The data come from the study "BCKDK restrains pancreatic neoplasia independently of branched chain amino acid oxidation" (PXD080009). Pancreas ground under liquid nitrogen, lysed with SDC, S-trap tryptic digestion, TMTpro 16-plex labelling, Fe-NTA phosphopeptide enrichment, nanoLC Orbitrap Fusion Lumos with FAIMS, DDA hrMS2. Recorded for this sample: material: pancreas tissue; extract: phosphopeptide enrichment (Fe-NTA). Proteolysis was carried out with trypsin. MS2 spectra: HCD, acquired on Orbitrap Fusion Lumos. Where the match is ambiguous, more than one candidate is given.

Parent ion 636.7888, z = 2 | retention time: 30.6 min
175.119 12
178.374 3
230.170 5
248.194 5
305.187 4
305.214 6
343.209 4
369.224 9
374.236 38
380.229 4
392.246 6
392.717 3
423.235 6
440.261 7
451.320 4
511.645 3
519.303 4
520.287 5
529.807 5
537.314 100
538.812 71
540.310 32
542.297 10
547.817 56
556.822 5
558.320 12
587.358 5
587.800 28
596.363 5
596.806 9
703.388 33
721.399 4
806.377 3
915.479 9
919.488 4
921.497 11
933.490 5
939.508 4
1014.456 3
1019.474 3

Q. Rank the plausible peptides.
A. [TMTpro]-S[Phospho]PS[Phospho]PPPAR, confident, 99%

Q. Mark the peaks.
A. 175.12 -> y1 | 305.21 -> whole tag | 343.21 -> y3 | 423.24 -> y4-NH3 | 440.26 -> y4 | 520.29 -> y5-NH3 | 537.31 -> y5 | 587.80 -> p-H3PO4^2+ | 703.39 -> y7-H3PO4